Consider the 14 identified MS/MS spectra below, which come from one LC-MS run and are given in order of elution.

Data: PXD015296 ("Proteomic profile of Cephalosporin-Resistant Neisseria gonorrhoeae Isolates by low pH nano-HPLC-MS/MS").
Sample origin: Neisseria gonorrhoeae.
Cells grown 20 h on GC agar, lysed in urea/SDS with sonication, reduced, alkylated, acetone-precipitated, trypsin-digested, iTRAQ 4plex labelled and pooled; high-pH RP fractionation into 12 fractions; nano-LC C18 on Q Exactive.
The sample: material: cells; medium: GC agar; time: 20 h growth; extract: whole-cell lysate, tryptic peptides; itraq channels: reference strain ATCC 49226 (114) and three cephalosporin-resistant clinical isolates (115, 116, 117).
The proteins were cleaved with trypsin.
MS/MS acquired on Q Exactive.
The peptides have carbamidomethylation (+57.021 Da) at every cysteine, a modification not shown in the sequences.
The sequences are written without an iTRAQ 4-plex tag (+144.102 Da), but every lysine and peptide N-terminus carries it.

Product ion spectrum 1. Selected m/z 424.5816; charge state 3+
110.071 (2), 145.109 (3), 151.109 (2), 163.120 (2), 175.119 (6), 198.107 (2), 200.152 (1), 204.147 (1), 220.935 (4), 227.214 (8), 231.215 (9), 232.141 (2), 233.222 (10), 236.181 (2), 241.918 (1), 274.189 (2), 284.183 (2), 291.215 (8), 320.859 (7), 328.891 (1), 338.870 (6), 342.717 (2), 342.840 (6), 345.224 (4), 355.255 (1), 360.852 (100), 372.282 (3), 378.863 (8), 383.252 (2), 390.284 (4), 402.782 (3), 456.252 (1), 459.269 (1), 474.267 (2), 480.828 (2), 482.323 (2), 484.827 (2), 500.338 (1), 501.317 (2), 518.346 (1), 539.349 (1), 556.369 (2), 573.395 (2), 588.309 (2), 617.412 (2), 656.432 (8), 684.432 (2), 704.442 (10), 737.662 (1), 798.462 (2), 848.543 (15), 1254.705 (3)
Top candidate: RVVGQNEAVR
Confidence: 90%
Assignments:
656.43 a5
175.12 y1
345.22 y3
372.28 a2
145.11 cleaved tag
383.25 b2-NH3
556.37 b4
274.19 y2
474.27 y4
588.31 y5
684.43 b5
151.11 b1(2+)
342.72 b5(2+)
482.32 b3-NH3
456.25 y4-H2O

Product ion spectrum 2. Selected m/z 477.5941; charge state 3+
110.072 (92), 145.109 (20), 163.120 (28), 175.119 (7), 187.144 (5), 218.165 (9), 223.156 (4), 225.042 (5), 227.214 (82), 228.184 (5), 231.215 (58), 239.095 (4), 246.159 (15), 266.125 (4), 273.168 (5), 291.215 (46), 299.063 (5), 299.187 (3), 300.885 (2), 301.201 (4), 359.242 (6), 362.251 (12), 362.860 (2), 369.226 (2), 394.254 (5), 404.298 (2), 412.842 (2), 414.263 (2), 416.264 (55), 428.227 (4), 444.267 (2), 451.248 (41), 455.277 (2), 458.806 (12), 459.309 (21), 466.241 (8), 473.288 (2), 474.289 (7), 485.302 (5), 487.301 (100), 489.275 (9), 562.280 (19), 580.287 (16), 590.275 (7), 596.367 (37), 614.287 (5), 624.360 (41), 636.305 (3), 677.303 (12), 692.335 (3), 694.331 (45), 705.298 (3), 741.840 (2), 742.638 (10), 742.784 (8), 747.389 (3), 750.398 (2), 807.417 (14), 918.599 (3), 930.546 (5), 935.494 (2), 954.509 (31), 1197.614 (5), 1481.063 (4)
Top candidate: TIGAHINECK
Confidence: 99%
Assignments:
487.30 b4
110.07 imm(H)
416.26 b3
291.22 y1
694.33 y4
451.25 y2
624.36 b5
596.37 a5
459.31 a4
145.11 cleaved tag
562.28 y3-H2O
580.29 y3
246.16 b1
807.42 y5
677.30 y4-NH3
218.17 a1
359.24 b2
266.13 internal-GAH
369.23 b6(2+)

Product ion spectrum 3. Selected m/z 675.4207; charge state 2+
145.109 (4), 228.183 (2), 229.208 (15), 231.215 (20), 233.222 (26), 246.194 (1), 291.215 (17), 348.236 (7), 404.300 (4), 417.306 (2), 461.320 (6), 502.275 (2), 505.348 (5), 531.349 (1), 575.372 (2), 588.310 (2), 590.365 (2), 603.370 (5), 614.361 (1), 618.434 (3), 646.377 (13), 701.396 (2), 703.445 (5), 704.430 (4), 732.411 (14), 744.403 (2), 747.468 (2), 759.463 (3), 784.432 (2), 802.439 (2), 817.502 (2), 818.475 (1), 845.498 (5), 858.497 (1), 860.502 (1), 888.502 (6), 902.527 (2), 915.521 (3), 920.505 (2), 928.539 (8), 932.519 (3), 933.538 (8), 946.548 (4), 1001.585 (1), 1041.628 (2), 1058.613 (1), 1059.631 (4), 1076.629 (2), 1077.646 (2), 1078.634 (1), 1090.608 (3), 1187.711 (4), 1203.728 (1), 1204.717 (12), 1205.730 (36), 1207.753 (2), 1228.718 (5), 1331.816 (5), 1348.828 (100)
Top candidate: KGEEITIK
Confidence: 99%
Assignments:
291.22 y1
732.41 b4
928.54 b6-H2O
933.54 y7
603.37 b3
505.35 y3
845.50 b5
1059.63 b7
145.11 cleaved tag
404.30 y2
946.55 b6
915.52 y7-H2O
618.43 y4
1041.63 b7-H2O
747.47 y5
417.31 b1
817.50 a5
575.37 a3
858.50 y6-H2O
Probably co-isolated: KNDLELGK, 2+, precursor 674.91. Ions: y2 348.24, y3 461.32, b2 531.35, y4 590.37, b3 646.38, y5 703.45, b4 759.46, y6 818.48, b5 888.50, y7 932.52, b6 1001.59, b7 1058.61

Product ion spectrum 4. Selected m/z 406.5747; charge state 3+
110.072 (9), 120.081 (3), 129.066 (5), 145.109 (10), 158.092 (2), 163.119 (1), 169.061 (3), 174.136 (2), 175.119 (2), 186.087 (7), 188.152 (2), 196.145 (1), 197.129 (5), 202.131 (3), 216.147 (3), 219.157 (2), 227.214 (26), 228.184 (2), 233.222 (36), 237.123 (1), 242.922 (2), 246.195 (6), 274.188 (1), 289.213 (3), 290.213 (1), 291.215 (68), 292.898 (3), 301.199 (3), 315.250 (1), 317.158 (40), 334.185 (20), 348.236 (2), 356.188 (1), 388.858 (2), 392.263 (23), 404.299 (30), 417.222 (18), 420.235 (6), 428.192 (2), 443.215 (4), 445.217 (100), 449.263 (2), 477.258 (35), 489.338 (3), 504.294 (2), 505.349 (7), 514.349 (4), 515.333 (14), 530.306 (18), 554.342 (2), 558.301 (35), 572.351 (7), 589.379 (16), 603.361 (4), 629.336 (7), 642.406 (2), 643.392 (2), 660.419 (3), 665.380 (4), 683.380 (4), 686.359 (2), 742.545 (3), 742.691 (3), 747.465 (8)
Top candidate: GDQLAGQIK
Confidence: 99%
Assignments:
445.22 b3
291.22 y1
317.16 b2
558.30 b4
404.30 y2
417.22 a3
530.31 a4
589.38 y4
515.33 y3-NH3
145.11 cleaved tag
572.35 y4-NH3
629.34 b5
186.09 internal-GQ
129.07 internal-AG
514.35 y3-H2O
660.42 y5
202.13 b1
686.36 b6
428.19 b3-NH3
174.14 a1
158.09 internal-GQ-CO
643.39 y5-NH3
274.19 y1-NH3
Probably co-isolated: AFGGPHITK, 3+, precursor 405.91. Ions: y2 392.26, b3 420.24, b4 477.26, y3 505.35, y4 642.41

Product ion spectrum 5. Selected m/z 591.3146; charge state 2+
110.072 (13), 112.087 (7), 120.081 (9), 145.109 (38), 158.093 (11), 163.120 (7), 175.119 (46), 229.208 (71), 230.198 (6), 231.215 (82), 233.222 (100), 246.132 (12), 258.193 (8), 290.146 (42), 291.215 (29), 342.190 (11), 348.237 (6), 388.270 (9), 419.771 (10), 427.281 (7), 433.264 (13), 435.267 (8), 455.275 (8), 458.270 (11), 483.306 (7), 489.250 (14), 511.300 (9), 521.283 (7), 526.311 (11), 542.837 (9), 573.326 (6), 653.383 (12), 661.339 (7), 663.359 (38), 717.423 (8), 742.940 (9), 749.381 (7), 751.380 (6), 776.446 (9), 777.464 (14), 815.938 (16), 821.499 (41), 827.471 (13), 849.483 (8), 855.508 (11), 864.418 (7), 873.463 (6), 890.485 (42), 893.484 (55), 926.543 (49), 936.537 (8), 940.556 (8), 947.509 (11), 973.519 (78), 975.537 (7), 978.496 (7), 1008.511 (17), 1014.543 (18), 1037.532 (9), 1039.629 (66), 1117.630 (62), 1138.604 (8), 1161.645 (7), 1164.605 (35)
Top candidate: M[Oxidation]NIAAFAAGR
Confidence: 90%
Assignments:
175.12 y1
890.49 y9
663.36 y7
145.11 cleaved tag
342.19 b2-CH4SO
526.31 b4-CH4SO
158.09 y1-NH3
120.08 imm(F)
776.45 y8
455.28 b3-CH4SO
521.28 y5
112.09 imm(R-NH3)
661.34 b5
873.46 y9-NH3

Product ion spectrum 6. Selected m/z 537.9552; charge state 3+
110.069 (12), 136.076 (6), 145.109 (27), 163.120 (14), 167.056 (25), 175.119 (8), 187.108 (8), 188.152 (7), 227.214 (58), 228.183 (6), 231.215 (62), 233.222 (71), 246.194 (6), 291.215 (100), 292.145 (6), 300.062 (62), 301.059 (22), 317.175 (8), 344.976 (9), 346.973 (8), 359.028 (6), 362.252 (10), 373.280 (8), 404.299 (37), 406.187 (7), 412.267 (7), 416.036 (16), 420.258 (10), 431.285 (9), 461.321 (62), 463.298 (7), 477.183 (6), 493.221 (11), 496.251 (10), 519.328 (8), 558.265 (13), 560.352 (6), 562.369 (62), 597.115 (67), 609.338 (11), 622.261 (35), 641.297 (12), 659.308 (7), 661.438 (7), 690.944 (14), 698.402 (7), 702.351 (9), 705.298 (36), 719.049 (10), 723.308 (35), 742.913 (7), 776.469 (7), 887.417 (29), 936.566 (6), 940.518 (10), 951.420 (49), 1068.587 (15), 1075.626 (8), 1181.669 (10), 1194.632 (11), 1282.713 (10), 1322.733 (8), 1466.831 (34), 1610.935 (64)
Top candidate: M[Oxidation]NSETLDVTGLK
Confidence: 99%
Assignments:
291.22 y1
461.32 y3
562.37 y4
951.42 b7
404.30 y2
705.30 b5-H2O
622.26 b4
723.31 b5
145.11 cleaved tag
558.27 b4-CH4SO
493.22 b3
661.44 y5
776.47 y6
659.31 b5-CH4SO
406.19 b2
292.15 b1

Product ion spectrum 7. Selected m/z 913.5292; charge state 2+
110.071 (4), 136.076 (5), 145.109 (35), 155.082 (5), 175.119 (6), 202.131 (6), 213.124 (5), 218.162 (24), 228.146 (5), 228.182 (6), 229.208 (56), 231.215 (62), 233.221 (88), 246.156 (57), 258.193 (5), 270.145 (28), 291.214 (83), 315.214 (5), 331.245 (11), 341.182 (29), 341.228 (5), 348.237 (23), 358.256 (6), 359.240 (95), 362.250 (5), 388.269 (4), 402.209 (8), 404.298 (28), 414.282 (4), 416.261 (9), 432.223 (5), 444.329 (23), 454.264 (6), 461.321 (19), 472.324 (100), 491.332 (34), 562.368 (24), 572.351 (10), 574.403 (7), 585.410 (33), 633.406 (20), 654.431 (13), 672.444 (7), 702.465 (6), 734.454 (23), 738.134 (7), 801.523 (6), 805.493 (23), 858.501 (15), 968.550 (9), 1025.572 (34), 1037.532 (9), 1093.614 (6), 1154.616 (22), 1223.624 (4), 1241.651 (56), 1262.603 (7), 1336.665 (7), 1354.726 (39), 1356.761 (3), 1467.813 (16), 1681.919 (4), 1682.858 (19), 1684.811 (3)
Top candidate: TIILSEGYATAASIK
Confidence: 99%
Assignments:
472.32 b3
359.24 b2
291.21 y1
246.16 b1
1241.65 y11
1354.73 y12
145.11 cleaved tag
491.33 y3
1025.57 y9
585.41 b4
404.30 y2
562.37 y4
218.16 a1
734.45 y6
805.49 y7
444.33 a3
1154.62 y10
633.41 y5
1467.81 y13
858.50 b7
654.43 b5-H2O
331.25 a2
968.55 y8
672.44 b5
341.23 b2-H2O
136.08 imm(Y)
1223.62 y11-H2O

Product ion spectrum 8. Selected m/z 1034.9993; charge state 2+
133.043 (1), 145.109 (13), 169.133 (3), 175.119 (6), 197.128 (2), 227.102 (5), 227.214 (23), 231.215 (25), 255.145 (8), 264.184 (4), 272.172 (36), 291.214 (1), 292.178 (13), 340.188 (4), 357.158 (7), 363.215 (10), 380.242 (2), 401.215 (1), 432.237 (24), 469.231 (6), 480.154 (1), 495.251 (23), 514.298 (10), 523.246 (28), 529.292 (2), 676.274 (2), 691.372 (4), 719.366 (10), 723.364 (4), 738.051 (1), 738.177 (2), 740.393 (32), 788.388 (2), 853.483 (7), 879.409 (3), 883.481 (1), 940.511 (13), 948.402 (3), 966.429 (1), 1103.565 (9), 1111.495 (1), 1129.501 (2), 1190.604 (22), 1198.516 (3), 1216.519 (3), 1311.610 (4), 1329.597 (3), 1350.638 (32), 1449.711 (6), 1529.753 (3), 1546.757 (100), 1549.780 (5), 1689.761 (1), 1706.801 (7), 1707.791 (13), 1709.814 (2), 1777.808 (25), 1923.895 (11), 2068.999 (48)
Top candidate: FACPVCSYSLPELEPR
Confidence: 99%
Assignments:
1546.76 y13
2069.00 precursor
272.17 y2
740.39 y6
1350.64 y11
523.25 b3
1777.81 y15
495.25 a3
1190.60 y10
1707.79 y14 13C
292.18 b1
145.11 cleaved tag
940.51 y8
719.37 b5
514.30 y4
363.22 b2
1103.57 y9
255.15 y2-NH3
1706.80 y14
853.48 y7
357.16 internal-CPV
1449.71 y12
469.23 internal-PELE
175.12 y1
227.10 internal-PE
340.19 internal-LPE
264.18 a1
723.36 y6-NH3
691.37 a5
1311.61 b10-H2O
1216.52 b9
169.13 internal-PV-CO
1329.60 b10
1198.52 b9-H2O
1129.50 b8
197.13 internal-PV
1111.50 b8-H2O
1689.76 y14-NH3
966.43 b7
401.22 y3
133.04 imm(C(cam))

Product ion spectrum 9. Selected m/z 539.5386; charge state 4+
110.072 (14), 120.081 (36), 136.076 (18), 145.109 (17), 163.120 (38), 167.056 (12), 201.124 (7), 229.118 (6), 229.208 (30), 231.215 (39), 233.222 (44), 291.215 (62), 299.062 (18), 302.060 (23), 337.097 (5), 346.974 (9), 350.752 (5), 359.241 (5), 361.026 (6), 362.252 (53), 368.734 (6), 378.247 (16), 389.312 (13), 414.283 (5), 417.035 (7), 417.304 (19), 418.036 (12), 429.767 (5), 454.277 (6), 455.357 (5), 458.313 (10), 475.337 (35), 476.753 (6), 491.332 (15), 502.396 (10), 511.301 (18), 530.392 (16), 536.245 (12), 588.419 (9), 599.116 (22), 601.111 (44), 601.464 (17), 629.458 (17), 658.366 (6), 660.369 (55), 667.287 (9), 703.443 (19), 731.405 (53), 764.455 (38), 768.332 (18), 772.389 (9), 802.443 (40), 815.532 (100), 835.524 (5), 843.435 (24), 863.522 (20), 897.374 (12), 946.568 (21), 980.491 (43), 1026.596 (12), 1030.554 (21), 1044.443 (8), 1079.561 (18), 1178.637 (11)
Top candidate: QLEEAGAHVVYGVFGYK
Confidence: 99%
Assignments:
291.22 y1
980.49 b8
120.08 imm(F)
843.44 b7
511.30 y3
136.08 imm(Y)
1079.56 b9
145.11 cleaved tag
110.07 imm(H)
1178.64 b10
772.39 b6
454.28 y2
658.37 y4
Probably co-isolated: LTVSDAALDIIAK, 3+, precursor 539.99. Ions: b2 359.24, y2 362.25, y3 475.34, y4 588.42, b5 660.37, y5 703.44, b6 731.41, b7 802.44, b9 1030.55

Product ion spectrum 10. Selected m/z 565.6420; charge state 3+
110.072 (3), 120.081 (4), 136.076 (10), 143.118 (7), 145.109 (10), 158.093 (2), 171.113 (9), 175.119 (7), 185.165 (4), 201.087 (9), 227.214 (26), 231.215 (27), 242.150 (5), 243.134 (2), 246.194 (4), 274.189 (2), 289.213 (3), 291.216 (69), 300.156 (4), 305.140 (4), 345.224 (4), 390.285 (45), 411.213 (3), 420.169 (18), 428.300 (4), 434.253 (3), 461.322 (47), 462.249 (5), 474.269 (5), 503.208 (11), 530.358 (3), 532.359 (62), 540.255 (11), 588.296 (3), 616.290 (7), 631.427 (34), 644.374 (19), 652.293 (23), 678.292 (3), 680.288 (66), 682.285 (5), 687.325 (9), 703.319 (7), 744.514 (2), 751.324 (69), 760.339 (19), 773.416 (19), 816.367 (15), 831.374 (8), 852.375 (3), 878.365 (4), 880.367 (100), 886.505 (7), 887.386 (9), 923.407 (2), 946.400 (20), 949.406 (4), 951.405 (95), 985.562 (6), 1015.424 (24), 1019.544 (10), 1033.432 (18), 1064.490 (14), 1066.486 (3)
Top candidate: CDM[Oxidation]IAEAIVAAVK
Confidence: 99%
Assignments:
880.37 b6
951.41 b7
291.22 y1
751.32 b5
680.29 b4
532.36 y4
461.32 y3
390.29 y2
631.43 y5
652.29 a4
420.17 b2
816.37 b6-CH4SO
1064.49 b8
503.21 b3-CH4SO
145.11 cleaved tag
171.11 internal-VA
687.33 b5-CH4SO
201.09 internal-AE
616.29 b4-CH4SO
143.12 internal-VA-CO
242.15 internal-VAA
305.14 b1
852.38 a6
923.41 a7
744.51 y6
274.19 y1-NH3
Probably co-isolated: HEEYGADSIQVLEGLEAVR, 4+, precursor 565.54. Ions: y1 175.12, y3 345.22, b2 411.21, y4 474.27, b3 540.26, y6 644.37, b4 703.32, b5 760.34, y7 773.42, b6 831.37, y8 886.51, b7 946.40, b8 1033.43

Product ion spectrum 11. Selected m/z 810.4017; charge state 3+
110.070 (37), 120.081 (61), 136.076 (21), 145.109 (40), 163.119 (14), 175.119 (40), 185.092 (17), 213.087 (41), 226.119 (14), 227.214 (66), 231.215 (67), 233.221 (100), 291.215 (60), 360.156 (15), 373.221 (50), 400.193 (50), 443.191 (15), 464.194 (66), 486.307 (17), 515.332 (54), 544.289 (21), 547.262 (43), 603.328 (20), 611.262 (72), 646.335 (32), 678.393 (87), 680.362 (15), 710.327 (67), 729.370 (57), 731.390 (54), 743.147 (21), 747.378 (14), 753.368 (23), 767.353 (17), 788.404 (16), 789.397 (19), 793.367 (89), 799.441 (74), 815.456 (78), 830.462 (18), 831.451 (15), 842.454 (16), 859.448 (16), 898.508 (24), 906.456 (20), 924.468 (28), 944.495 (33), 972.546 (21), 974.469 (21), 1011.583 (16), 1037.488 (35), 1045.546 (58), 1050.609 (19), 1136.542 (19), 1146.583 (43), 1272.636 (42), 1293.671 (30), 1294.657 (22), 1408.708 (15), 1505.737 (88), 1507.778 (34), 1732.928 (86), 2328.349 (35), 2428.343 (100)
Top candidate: GM[Oxidation]DFVTLPDFTTEHYGIAVR
Confidence: 99%
Assignments:
793.37 b6-H2O
1505.74 y13
678.39 y6
815.46 y7
611.26 b4
710.33 b5
464.19 b3
120.08 imm(F)
1045.55 y9
515.33 y5
400.19 b3-CH4SO
1146.58 y10
547.26 b4-CH4SO
213.09 internal-PD
175.12 y1
145.11 cleaved tag
110.07 imm(H)
944.50 y8
646.34 b5-CH4SO
1293.67 y11
924.47 b7
753.37 y13(2+)
136.08 imm(Y)
906.46 b7-H2O
1136.54 b9
185.09 internal-PD-CO
360.16 internal-PDF
747.38 b6-CH4SO

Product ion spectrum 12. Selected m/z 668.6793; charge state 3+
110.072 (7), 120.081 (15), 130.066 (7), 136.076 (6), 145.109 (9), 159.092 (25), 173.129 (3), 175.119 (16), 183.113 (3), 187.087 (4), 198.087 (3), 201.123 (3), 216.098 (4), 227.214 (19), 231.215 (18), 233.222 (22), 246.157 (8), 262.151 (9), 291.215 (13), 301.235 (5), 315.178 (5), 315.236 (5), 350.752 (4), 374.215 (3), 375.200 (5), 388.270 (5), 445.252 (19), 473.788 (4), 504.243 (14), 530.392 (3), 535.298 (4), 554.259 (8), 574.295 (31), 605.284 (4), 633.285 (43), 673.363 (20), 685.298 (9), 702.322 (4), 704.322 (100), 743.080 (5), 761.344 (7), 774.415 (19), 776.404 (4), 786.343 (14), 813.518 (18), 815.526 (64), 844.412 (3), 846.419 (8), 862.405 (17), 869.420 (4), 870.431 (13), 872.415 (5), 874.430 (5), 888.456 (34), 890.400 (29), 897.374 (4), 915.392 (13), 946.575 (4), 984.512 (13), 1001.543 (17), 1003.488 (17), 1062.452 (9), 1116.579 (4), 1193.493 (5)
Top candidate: TEEEAWLLNTVEAQAR
Confidence: 99%
Assignments:
704.32 b5
633.29 b4
888.46 y8
574.30 y5
890.40 b6
159.09 imm(W)
673.36 y6
445.25 y4
774.42 y7
862.41 a6
1001.54 y9
1003.49 b7
175.12 y1
504.24 b3
984.51 y9-NH3
145.11 cleaved tag
246.16 b1
375.20 b2
216.10 internal-NT
1116.58 b8
173.13 internal-TV-CO
201.12 internal-TV
374.22 y3
198.09 internal-NT-H2O
183.11 internal-TV-H2O

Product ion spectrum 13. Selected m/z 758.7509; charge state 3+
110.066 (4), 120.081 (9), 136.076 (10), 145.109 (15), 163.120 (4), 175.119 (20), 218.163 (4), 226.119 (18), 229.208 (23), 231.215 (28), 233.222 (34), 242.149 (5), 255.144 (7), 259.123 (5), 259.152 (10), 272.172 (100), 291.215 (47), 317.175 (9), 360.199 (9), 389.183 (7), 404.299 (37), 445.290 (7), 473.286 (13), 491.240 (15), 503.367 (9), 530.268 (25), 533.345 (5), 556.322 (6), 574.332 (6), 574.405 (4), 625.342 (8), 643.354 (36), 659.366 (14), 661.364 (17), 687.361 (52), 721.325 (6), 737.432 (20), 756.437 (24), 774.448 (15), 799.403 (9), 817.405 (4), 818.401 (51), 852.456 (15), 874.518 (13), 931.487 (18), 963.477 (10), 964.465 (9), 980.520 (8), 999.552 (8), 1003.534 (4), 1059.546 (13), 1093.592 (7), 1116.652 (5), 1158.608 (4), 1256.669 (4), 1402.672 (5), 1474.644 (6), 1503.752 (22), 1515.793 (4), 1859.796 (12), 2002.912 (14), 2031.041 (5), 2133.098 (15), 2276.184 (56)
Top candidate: MTGGPVMIQVLEGENAVLK
Confidence: 99%
Assignments:
687.36 b6
818.40 b7
291.22 y1
404.30 y2
931.49 b8
491.24 b4
145.11 cleaved tag
659.37 a6
1059.55 b9
874.52 y7
503.37 y3
574.41 y4
1158.61 b10

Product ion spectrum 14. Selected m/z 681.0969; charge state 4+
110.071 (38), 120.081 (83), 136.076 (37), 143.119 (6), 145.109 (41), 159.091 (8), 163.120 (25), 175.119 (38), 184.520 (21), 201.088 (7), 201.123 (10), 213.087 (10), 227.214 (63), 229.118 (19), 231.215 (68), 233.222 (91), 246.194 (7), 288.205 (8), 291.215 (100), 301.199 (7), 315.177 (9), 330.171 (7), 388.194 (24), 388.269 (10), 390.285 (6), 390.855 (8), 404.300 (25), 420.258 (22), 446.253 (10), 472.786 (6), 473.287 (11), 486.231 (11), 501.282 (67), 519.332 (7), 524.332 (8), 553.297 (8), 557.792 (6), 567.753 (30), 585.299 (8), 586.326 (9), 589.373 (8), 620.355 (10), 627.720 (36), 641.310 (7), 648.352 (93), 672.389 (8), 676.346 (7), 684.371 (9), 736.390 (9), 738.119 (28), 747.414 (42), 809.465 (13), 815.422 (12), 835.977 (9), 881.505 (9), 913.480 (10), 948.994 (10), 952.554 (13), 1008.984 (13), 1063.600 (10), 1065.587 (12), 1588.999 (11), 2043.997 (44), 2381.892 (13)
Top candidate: GGELFVFADLDSNFNAAEGVHVIR
Confidence: 90%
Assignments:
648.35 b5
120.08 imm(F)
501.28 b4
747.41 b6
145.11 cleaved tag
175.12 y1
110.07 imm(H)
388.19 b3
809.47 y7
1065.59 y10
473.29 a4
620.36 a5
524.33 y4
288.21 y2